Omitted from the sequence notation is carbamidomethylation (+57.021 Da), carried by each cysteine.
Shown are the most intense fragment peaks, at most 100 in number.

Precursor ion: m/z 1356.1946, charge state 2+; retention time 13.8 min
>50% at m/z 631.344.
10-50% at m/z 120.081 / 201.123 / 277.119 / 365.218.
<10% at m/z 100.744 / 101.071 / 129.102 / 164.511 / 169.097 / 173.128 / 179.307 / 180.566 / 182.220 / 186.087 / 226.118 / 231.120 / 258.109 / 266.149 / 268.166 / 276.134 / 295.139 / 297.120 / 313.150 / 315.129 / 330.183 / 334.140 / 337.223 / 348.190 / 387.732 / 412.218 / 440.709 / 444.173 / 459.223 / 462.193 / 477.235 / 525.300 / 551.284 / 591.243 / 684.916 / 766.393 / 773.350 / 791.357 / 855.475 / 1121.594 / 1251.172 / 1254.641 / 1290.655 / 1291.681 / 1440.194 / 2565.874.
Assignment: SIFEGQEPSQVIFQFKTNPPAVTF
Posterior probability: 0.90
Alternatives: n/a
Formula: C127H187N29O37
Precursor error: +3.8 ppm
Matched intensity: 75%
Bond coverage: 6 of 23
Protein: Cadherin-17 (Cdh17, Q9R100)
Neutral mass: 2710.375 Da
Matched peaks: imm. Q = 101.07; imm. F = 120.08; int. PA = 169.10; a2 = 173.13; int. GQ = 186.09; b2 = 201.12; int. QE = 258.11; int. PPA = 266.15; int. PAV = 268.17; int. FQ = 276.13; int. FE = 277.12; int. PSQ-H2O = 295.14; int. EGQ-H2O = 297.12; int. PSQ = 313.15; int. EGQ = 315.13; b3-H2O = 330.18; int. FEG = 334.14; b3 = 348.19; int. PPAV = 365.22; int. PSQV = 412.22; int. EGQE = 444.17; b4-H2O = 459.22; b4 = 477.24; int. PSQVI = 525.30; y6 = 631.34; b7-H2O = 773.35; b7 = 791.36; y10 = 1121.59

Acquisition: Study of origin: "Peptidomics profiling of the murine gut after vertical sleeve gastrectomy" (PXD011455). The specimen is from Mus musculus. Tissue homogenised in 6M guanidine HCl, proteins precipitated with 80% acetonitrile, HLB micro-elution SPE, reduction and alkylation; nano and normal flow LC-MS/MS on Ultimate 3000 with Q Exactive Plus, data-dependent acquisition, intact peptide search. Sample conditions: extract: 80% acetonitrile supernatant, HLB solid phase extraction, reduced and alkylated peptides. Digestion protocol: none (no protease).